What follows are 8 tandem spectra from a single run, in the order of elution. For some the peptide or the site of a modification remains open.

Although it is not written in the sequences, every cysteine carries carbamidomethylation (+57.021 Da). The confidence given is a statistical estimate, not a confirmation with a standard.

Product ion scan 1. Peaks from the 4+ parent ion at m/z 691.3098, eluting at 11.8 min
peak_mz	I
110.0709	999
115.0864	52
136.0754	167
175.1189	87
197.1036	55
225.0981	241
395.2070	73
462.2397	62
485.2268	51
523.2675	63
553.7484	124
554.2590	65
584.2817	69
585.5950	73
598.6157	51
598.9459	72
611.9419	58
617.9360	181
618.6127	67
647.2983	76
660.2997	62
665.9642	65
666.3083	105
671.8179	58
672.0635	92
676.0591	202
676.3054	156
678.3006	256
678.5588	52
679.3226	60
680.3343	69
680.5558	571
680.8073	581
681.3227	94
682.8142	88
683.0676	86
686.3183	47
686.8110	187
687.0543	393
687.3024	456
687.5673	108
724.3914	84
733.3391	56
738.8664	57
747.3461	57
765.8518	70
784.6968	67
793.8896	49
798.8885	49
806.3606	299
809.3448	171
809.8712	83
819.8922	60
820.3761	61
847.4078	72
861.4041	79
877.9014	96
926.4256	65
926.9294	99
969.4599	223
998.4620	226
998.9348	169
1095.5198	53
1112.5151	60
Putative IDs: {"HSGIQSRGSPHSSSSYHYQSEGTER with an M+1 precursor": "80%", "HSGIQ[+0.9840]SRGSPHSSSSYHYQSEGTER": "5%"}
The 1 Da shift has two readings: isotope or deamidation.
Assigned peaks under the best match:
immonium H	110.0709
y7	806.3606
y6	678.3006
b2	225.0981
p-NH3++++	686.8110
y16+++	617.9360
y14++	809.3448
immonium Y	136.0754
y9++	553.7484
y1	175.1189
b4	395.2070
y15+++	585.5950
y18+++	665.9642
b5	523.2675
y6-H2O	660.2997
y4	462.2397
a2	197.1036
y8++	485.2268

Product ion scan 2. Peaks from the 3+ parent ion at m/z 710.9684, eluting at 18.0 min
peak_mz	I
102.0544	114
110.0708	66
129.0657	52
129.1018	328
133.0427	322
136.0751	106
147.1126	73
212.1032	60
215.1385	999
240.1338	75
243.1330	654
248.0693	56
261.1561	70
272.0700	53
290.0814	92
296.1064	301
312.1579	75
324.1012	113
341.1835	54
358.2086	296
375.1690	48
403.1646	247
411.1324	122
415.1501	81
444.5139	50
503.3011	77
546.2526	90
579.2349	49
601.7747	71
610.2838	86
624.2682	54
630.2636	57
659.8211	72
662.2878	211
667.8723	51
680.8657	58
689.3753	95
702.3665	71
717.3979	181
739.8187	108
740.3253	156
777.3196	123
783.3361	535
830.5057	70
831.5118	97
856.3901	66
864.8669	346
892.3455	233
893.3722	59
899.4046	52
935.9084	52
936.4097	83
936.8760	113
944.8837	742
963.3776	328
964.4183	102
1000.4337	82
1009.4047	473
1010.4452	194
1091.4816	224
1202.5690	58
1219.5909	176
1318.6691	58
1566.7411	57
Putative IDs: {"LECYSCVQKADDGCSPNK": "99%"}
Formula: C85H135N25O33S3
Assigned peaks:
a2	215.1385
y16++	944.8837
b2	243.1330
y14++	783.3361
y17++	1009.4047
y15++	864.8669
y1-H2O	129.1018
y9	963.3776
immonium C(cam)	133.0427
internal-CY-CO	296.1064
y3	358.2086
b3	403.1646
y8	892.3455
y10	1091.4816
y6	662.2878
y13++ 13C	740.3253
y7	777.3196
internal-CYS	411.1324
immonium E	102.0544
internal-CY	324.1012
y13++	739.8187
immonium Y	136.0751
internal-EC	290.0814
y1	147.1126
y2	261.1561
internal-PN	212.1032
internal-SC	248.0693
y3-NH3	341.1835
internal-EC-H2O	272.0700
a3	375.1690

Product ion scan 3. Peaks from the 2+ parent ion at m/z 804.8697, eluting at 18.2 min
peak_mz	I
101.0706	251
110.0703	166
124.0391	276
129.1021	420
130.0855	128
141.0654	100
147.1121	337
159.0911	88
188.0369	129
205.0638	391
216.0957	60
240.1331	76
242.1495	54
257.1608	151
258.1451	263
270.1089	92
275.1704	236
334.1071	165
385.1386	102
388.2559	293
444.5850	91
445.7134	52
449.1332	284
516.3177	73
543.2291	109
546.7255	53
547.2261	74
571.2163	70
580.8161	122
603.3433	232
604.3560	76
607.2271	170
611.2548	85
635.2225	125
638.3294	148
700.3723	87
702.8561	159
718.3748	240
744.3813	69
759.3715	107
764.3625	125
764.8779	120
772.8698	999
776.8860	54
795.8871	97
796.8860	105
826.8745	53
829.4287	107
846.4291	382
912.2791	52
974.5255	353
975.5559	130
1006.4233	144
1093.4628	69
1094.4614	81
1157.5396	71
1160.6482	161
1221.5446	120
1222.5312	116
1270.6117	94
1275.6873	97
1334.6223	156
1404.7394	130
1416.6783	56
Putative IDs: {"GM[+15.9949]EDWKQDSQLQK": "99%"}
Formula: C67H105N19O25S
Assigned peaks:
p-CH4SO++	772.8698
y1-H2O	129.1021
b2	205.0638
y7	846.4291
y8	974.5255
y1	147.1121
y3	388.2559
b4	449.1332
y2-NH3	258.1451
immonium Q	101.0706
y6	718.3748
y2	275.1704
y5	603.3433
b3	334.1071
y2-H2O	257.1608
y10++	638.3294
y1-NH3	130.0855
b5	635.2225
y9++	580.8161
b4-CH4SO	385.1386
b2-CH4SO	141.0654
b3-CH4SO	270.1089
immonium W	159.0911
y6-H2O	700.3723
b10++	611.2548
b9++	547.2261
y4	516.3177
b5-CH4SO	571.2163
internal-QL	242.1495

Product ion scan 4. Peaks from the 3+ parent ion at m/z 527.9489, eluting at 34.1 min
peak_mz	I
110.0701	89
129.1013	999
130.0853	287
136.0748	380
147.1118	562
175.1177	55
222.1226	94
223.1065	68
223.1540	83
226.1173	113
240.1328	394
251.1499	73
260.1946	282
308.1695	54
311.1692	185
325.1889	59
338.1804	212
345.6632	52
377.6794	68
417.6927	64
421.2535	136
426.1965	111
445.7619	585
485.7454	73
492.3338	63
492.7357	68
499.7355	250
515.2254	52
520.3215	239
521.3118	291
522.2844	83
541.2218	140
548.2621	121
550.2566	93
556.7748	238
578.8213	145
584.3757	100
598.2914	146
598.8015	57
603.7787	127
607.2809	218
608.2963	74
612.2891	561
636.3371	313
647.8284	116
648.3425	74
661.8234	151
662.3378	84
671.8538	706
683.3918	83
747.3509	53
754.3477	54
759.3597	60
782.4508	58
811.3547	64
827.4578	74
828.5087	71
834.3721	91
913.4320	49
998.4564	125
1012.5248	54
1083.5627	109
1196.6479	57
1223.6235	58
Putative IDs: {"[-17.0265]-QKADDGRPFPQVIK": "99%"}
Formula: C71H112N20O21
Assigned peaks:
y1-H2O	129.1013
y12++	671.8538
y1	147.1118
b11++	612.2891
b2	240.1328
y11++	636.3371
y9++	521.3118
y1-NH3	130.0853
y2	260.1946
b9++	499.7355
b3	311.1692
b12++	661.8234
y10++	578.8213
b5	541.2218
b11-NH3++	603.7787
b9	998.4564
b10++	548.2621
internal-PQ	226.1173
b4	426.1965
y5	584.3757
b2-H2O	222.1226
b8-NH3	834.3721
b2-NH3	223.1065
b7++	377.6794
b8-NH3++	417.6927
b7	754.3477

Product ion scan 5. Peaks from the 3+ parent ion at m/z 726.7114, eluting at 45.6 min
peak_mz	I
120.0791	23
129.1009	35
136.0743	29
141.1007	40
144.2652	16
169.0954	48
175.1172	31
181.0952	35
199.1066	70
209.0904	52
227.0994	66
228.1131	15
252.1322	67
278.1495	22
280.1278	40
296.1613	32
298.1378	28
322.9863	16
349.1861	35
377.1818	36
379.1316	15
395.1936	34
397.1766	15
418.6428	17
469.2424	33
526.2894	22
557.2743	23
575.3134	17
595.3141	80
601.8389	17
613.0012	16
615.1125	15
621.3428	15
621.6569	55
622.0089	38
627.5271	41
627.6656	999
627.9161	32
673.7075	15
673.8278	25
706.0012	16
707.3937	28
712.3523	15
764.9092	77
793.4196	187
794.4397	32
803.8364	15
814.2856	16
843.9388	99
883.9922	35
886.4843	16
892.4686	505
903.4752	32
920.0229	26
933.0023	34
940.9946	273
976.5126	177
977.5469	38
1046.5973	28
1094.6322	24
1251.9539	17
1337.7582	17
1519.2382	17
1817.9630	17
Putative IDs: {"EPAPPTGPTQRPLETLGNFR": "90%"}
Formula: C96H152N28O30
Assigned peaks:
y17+++	627.6656
y16++	892.4686
y17++	940.9946
y14++	793.4196
y18++	976.5126
y15++	843.9388
y13++	764.9092
a2	199.1066
b2	227.0994
b2-H2O	209.0904
internal-PA	169.0954
internal-PA-CO	141.1007
b3-H2O	280.1278
b4-H2O	377.1818
b4	395.1936
y1	175.1172
b3	298.1378
immonium F	120.0791
y10++	601.8389

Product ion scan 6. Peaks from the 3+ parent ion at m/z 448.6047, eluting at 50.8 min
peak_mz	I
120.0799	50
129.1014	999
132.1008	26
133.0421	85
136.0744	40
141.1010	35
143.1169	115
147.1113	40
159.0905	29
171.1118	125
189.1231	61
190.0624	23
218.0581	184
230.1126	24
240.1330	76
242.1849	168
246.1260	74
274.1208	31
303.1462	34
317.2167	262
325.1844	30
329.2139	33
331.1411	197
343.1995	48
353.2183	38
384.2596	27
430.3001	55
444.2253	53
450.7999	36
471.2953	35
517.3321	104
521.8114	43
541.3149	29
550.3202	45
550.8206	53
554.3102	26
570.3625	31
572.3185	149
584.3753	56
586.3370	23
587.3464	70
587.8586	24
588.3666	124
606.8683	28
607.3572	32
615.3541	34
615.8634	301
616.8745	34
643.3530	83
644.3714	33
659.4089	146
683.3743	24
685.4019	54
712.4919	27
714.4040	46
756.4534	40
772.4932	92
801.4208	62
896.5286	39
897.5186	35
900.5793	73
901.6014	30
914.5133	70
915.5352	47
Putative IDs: {"LGCIKIAASLKGI": "99%"}
Formula: C60H110N16O16S
Assigned peaks:
y12++	615.8634
y3	317.2167
b3	331.1411
internal-GC	218.0581
internal-IK	242.1849
b5	572.3185
y7	659.4089
b2	171.1118
y6	588.3666
a2	143.1169
y5	517.3321
y8	772.4932
immonium C(cam)	133.0421
internal-CI-CO	246.1260
y9	900.5793
b9	914.5133
y11++	587.3464
y2	189.1231
y4	430.3001
b6	685.4019
b4	444.2253
b6++	343.1995
b7	756.4534
y9++	450.7999
a3	303.1462
internal-SLK	329.2139
y12-NH3++	607.3572
internal-CI	274.1208
y6-H2O	570.3625
b12++	606.8683
internal-KIAA	384.2596
b5-H2O	554.3102
y1	132.1008
internal-AAS	230.1126
internal-GC-CO	190.0624

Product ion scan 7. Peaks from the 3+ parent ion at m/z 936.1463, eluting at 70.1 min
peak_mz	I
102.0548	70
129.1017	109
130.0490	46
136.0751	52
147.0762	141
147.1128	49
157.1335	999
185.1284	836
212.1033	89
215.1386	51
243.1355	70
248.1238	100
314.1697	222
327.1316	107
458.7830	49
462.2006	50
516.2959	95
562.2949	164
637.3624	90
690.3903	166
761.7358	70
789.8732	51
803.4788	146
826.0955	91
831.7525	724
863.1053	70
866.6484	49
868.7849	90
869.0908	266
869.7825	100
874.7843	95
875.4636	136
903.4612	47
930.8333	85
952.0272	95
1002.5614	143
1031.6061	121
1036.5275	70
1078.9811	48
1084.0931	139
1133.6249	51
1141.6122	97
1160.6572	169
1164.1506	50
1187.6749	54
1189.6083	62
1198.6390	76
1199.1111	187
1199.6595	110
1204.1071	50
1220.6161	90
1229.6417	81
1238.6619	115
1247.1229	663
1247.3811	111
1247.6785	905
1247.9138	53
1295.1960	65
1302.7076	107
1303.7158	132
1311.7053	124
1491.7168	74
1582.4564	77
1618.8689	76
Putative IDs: {"AIEPNDYTGKVSEEIEDIIKKGETQ": "90%"}
Formula: C121H196N30O46
Assigned peaks:
a2	157.1335
b2	185.1284
y22+++	831.7525
y22++	1247.1229
b3	314.1697
y6	690.3903
y1	147.0762
internal-PND	327.1316
y2	248.1238
y9++	516.2959
y11++	637.3624
immonium E	102.0548
y21-H2O++	1189.6083
immonium Y	136.0751
y8++	458.7830
y1-NH3	130.0490

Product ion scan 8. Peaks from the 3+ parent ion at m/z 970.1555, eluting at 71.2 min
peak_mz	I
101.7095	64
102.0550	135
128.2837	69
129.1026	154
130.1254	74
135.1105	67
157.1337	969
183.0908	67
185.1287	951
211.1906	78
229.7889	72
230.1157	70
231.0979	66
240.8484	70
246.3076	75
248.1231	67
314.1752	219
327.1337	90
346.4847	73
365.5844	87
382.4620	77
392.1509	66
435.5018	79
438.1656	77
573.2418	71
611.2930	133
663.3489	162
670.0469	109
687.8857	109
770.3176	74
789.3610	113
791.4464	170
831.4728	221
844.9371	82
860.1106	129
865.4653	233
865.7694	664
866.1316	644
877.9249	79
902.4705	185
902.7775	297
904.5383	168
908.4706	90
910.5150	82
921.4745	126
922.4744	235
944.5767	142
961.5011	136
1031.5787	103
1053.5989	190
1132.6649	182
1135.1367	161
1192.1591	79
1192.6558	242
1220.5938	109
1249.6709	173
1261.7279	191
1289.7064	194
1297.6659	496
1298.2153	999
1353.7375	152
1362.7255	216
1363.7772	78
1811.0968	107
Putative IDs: {"AIEPNDYTGKVSEEIEDIIKKGETQT with an M+1 precursor": "60%"}
Assigned peaks:
a2	157.1337
b2	185.1287
y23++	1297.6659
b3	314.1752
y7	791.4464
y8	904.5383
y6	663.3489
y1-H2O	102.0550
y12++	687.8857
internal-PND	327.1337
y2-H2O	230.1157
y2	248.1231
y2-NH3	231.0979

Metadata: The sample originates from Homo sapiens. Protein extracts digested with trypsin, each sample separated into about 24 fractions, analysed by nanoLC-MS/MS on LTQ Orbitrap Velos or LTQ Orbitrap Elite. Precursor fragmentation: HCD.